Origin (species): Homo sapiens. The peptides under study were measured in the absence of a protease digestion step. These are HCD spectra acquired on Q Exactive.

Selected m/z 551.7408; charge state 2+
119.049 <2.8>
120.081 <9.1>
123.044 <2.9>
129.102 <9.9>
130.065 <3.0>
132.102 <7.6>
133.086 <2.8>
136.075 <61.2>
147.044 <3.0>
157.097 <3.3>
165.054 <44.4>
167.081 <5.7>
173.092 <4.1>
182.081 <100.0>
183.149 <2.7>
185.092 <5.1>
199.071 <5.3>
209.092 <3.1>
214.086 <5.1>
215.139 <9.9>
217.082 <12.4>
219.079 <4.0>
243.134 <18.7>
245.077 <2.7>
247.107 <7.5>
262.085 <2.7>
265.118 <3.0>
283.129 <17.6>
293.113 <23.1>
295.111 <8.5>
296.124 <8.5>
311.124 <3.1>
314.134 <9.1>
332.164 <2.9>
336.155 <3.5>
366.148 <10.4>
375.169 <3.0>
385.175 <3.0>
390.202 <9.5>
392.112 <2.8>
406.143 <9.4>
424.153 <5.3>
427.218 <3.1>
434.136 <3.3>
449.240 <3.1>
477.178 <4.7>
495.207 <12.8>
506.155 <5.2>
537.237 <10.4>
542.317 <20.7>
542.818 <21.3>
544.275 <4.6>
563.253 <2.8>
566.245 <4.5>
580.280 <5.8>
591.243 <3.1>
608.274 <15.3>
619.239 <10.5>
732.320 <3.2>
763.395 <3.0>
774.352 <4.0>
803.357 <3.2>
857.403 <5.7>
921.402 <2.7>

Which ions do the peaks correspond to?
120.081 is imm F, 136.075 is imm Y, 157.097 is int(PS-CO), 167.081 is int(PS-H2O), 182.081 is y1, 185.092 is int(PS), 199.071 is int(SE-H2O), 215.139 is a2, 217.082 is int(SE), 219.079 is int(M[+15.9949]A), 243.134 is b2, 293.113 is y2-H2O, 295.111 is int(FM[+15.9949]), 296.124 is int(PSE-H2O), 311.124 is y2, 314.134 is int(PSE), 366.148 is int(FM[+15.9949]A), 390.202 is b3, 406.143 is int(EFM[+15.9949]-H2O), 424.153 is int(EFM[+15.9949]), 495.207 is y4, 537.237 is b4, 544.275 is b5-CH4SO, 566.245 is y5, 580.280 is a5, 608.274 is b5, 774.352 is b7-H2O, 857.403 is b8-CH4SO, 921.402 is b8

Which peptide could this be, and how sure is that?
IEFM[+15.9949]APSEY
Conf.: 99%

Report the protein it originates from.
Protein transport protein Sec24A (SEC24A, O95486), residues 488 to 496.

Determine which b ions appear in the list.
b2, b3, b4, b5 and b8.